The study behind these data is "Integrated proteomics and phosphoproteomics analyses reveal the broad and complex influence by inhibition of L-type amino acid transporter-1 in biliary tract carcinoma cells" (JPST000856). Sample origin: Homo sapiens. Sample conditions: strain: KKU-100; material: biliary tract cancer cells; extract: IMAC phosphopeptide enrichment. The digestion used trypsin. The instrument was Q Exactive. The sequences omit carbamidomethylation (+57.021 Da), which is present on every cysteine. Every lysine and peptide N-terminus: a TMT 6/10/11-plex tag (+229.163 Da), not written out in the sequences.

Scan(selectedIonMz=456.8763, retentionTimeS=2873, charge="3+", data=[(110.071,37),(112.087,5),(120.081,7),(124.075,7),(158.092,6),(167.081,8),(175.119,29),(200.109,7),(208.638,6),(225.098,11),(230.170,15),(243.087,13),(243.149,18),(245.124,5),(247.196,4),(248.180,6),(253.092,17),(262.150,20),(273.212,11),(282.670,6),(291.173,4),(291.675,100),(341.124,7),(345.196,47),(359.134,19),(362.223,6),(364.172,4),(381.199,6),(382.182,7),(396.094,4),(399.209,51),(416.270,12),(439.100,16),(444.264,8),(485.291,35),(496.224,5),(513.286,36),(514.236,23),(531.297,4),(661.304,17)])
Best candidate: DVS[Phospho]PFDHSR
Chance of being right: 0.99
Other possibilities: none close
Molecular formula: C53[13C]4H87N15[15N]O21P | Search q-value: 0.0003
What each peak is: 110.071 [immonium H], 112.087 [immonium R-17], 120.081 [immonium F], 158.092 [y1-17], 175.119 [y1], 200.109 [y3^2], 225.098 [internal-HS], 230.170 [tag ion], 245.124 [y2-17], 253.092 [internal-DH], 262.150 [y2], 345.196 [b1], 381.199 [y3-18], 382.182 [y3-17], 399.209 [y3], 416.270 [a2], 444.264 [b2], 496.224 [y4-18], 513.286 [b3-98], 514.236 [y4], 661.304 [y5]